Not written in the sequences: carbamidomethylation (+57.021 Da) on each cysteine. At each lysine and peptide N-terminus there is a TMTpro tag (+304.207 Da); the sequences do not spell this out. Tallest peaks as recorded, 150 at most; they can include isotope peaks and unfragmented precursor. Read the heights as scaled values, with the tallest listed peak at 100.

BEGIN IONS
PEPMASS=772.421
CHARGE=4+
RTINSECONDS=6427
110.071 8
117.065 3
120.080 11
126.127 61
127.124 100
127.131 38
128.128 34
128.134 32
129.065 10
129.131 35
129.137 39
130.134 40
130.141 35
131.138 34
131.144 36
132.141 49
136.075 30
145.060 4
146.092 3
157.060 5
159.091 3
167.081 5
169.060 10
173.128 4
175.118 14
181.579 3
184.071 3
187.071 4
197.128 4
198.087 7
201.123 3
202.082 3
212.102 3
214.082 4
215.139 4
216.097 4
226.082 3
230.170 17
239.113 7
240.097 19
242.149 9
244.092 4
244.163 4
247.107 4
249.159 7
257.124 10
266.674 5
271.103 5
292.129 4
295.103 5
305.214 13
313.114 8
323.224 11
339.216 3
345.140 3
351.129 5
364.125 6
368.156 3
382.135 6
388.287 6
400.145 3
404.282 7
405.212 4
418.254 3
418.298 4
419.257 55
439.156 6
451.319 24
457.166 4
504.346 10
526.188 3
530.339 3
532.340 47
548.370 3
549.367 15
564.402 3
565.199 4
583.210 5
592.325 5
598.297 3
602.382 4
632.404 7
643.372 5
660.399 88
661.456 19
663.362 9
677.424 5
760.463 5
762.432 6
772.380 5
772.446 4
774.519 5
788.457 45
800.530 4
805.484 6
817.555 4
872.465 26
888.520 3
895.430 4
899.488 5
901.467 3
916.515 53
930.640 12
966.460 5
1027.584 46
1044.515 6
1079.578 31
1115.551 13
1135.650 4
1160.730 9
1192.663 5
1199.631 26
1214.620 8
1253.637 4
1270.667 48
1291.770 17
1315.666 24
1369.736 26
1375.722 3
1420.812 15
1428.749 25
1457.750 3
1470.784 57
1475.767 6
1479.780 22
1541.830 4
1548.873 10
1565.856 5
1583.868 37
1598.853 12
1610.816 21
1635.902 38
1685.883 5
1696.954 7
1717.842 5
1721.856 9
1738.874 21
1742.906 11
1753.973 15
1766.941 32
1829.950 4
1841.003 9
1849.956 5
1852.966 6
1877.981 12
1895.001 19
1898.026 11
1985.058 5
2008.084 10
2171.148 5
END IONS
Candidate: NLQQQYLQMSQEMTELRPLK, probability 99%
Modifications: only the fixed ones; Formula: C122[13C]14H226N32[15N]4O40S2; Calculated monoisotopic mass: 3085.6550 Da; Intensity explained: 57%; Backbone bonds with an ion: 18 of 19; Neutral mass: 3085.655 Da; Residues whose order the peaks leave open: T14-E15
Explained peaks:
451.32	y1
564.40	y2
661.46	y3
817.56	y4
930.64	y5
1160.73	y7
1291.77	y8
1420.81	y9
1548.87	y10
1635.90	y11
1766.94	y12
1895.00	y13
2008.08	y14
2171.15	y15
419.26	b1
532.34	b2
660.40	b3
788.46	b4
916.52	b5
1079.58	b6
1192.66	b7
800.53	y4-17
1877.98	y13-17
643.37	b3-17
899.49	b5-17
504.35	a2
632.40	a3
760.46	a4
888.52	a5
198.09	internal SQ-18
216.10	internal SQ
242.15	internal LQ
257.12	internal QQ
292.13	internal QY
345.14	internal SQE
405.21	internal QYL
136.08	immonium Y
305.21	whole tag
126.13	tag reporter
127.12	tag reporter
127.13	tag reporter
128.13	tag reporter
128.13	tag reporter
129.13	tag reporter
129.14	tag reporter
130.13	tag reporter
130.14	tag reporter
131.14	tag reporter
131.14	tag reporter
132.14	tag reporter

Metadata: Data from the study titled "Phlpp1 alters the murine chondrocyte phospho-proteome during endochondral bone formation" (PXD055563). Source species: Mus musculus. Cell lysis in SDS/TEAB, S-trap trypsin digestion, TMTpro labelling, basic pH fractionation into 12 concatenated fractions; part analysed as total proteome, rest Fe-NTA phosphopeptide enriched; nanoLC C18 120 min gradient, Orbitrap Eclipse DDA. Sample details: material: chondrocytes; extract: total protein (unenriched); fraction: 11. The proteins had been digested by trypsin.